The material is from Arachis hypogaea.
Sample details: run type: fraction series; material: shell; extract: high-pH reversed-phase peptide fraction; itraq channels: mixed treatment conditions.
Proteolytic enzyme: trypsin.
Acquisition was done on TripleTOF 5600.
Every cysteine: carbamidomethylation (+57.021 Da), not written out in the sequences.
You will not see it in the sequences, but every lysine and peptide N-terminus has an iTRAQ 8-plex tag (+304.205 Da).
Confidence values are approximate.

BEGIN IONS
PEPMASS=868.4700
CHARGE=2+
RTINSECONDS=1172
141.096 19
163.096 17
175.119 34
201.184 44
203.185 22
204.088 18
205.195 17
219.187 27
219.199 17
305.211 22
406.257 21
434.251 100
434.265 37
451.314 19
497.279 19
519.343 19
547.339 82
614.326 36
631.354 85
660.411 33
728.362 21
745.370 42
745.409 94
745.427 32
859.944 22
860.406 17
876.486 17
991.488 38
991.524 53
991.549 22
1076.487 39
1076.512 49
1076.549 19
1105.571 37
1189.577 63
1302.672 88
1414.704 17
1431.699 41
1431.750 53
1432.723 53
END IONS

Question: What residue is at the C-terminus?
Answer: R = arginine.

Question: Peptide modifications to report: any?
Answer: None to report.

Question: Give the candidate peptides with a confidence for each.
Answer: ELLSEDNPPVYR [99%]

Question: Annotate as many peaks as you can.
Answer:
mz,ion
175.12,y1
631.35,y5
745.41,y6
1076.51,y9
1189.58,y10
1302.67,y11
434.25,b1
547.34,b2
660.41,b3
876.49,b5
991.52,b6
1105.57,b7
614.33,y5-NH3
728.36,y6-NH3
406.26,a1
519.34,a2
859.94,p-NH3++
305.21,tag ion

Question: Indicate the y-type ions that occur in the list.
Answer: y1, y5, y6, y9, y10 and y11.